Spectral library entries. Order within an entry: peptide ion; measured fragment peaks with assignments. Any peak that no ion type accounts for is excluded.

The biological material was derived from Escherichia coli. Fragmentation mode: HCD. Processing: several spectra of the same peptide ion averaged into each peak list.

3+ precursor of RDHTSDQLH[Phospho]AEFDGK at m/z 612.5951
• 129.103 <67> y1-H2O
• 130.087 <23> y1-NH3
• 147.113 <28> y1
• 186.124 <17> y2-H2O
• 187.108 <8> y2-NH3
• 204.135 <100> y2
• 272.136 <11> b2
• 319.162 <9> y3
• 356.655 <6> b6 2+
• 411.679 <11> b7-H2O 2+
• 420.684 <16> b7 2+
• 466.231 <10> y4
• 579.937 <43> precursor-H3PO4 3+
• 595.271 <15> y5
• 666.311 <35> y6
• 694.293 <13> b6-H2O
• 712.302 <21> b6
• 822.350 <13> b7-H2O
• 840.360 <11> b7
• 925.449 <9> a8
• 935.435 <23> b8-H2O
• 953.445 <19> b8
Chance of being right: 0.99